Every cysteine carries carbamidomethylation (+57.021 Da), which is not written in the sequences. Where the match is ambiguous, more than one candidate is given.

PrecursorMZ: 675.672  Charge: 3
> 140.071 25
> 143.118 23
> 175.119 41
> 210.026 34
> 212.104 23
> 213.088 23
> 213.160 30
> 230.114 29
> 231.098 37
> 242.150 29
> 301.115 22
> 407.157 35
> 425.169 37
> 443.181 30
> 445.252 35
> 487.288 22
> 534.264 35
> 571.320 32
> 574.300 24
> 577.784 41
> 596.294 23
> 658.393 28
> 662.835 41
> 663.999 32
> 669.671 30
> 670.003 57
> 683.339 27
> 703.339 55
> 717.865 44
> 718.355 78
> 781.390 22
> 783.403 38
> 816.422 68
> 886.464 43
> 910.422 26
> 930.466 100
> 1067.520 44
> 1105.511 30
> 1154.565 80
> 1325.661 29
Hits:
- QTTEIQAVSHNIEENGVR | 99%
Modifications: none; Monoisotopic mass: 2023.9923 Da; Matched intensity: 70%; Cleavages seen: 11 of 17; Protein match: Septin-type G domain-containing protein (FUG_LOCUS355997, A0A2H3FXA9); Location: 74-91; Residues the ladder does not order: Q1-T2, T3-E4, I5-Q6, A7-V8, N15-V17
Annotation: 175.119 (y1), 445.252 (y4), 574.300 (y5), 703.339 (y6), 816.422 (y7), 930.466 (y8), 1067.520 (y9), 534.264 (y9++), 1154.565 (y10), 577.784 (y10++), 662.835 (y12++), 783.403 (y14++), 230.114 (b2), 717.865 (y13-H2O++), 718.355 (y13-NH3++), 212.104 (b2-H2O), 213.088 (b2-NH3), 443.181 (b4-NH3), 683.339 (b6-H2O), 596.294 (b11-H2O++), 669.671 (parent-H2O+++), 670.003 (parent-NH3+++), 231.098 (internal-TE), 242.150 (internal-IQ), 301.115 (internal-ENG)

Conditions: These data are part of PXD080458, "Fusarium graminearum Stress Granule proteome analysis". The sample was prepared from Fusarium graminearum. Sample details: extract: stress granule-enriched fraction. Protein digestion was performed with trypsin. Mass spectrometer: Q Exactive.